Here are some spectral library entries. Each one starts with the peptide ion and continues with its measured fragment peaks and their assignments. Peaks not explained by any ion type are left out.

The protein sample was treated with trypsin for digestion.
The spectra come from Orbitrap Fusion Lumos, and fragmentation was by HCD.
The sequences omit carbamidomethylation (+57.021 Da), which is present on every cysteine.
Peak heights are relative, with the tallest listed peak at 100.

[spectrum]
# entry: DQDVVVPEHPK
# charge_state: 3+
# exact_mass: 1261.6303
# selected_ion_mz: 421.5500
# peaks
Peak: 129.102, Intensity: 73 y(1)-18
Peak: 130.086, Intensity: 23 y(1)-17
Peak: 147.113, Intensity: 44 y(1)
Peak: 226.155, Intensity: 21 y(2)-18
Peak: 244.092, Intensity: 16 b(2)
Peak: 244.165, Intensity: 100 y(2)
Peak: 304.163, Intensity: 17 y(5)^2
Peak: 359.119, Intensity: 34 b(3)
Peak: 381.224, Intensity: 12 y(3)
Peak: 430.193, Intensity: 10 a(4)
Peak: 444.252, Intensity: 7 y(8)-17^2
Peak: 458.188, Intensity: 23 b(4)
Peak: 607.320, Intensity: 55 y(5)
Posterior probability: 0.99

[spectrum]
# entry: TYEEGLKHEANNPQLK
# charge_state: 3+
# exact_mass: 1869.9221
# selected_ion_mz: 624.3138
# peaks
Peak: 226.118, Intensity: 5 int(PQ)
Peak: 237.123, Intensity: 100 a(2)
Peak: 260.196, Intensity: 5 y(2)
Peak: 265.118, Intensity: 18 b(2)
Peak: 293.113, Intensity: 3 int(YE)
Peak: 316.114, Intensity: 2 int(EEG)
Peak: 394.159, Intensity: 2 b(3)
Peak: 485.308, Intensity: 11 y(4)
Peak: 525.769, Intensity: 4 y(9)^2
Peak: 536.277, Intensity: 4 y(14)^3
Peak: 589.817, Intensity: 5 y(10)^2
Peak: 590.631, Intensity: 8 y(15)^3
Peak: 599.352, Intensity: 4 y(5)
Peak: 618.310, Intensity: 3 p-18^3
Peak: 618.645, Intensity: 8 p-17^3
Peak: 646.354, Intensity: 3 y(11)^2
Peak: 674.869, Intensity: 17 y(12)^2
Peak: 713.391, Intensity: 5 y(6)
Peak: 730.385, Intensity: 4 y(13)-18^2
Peak: 730.884, Intensity: 5 y(13)-17^2
Peak: 739.389, Intensity: 20 y(13)^2
Peak: 784.429, Intensity: 8 y(7)
Peak: 794.906, Intensity: 19 y(14)-18^2
Peak: 795.406, Intensity: 23 y(14)-17^2
Peak: 803.911, Intensity: 69 y(14)^2
Peak: 885.440, Intensity: 9 y(15)^2
Peak: 913.469, Intensity: 10 y(8)
Peak: 1050.528, Intensity: 14 y(9)
Peak: 1178.635, Intensity: 3 y(10)
Posterior probability: 0.99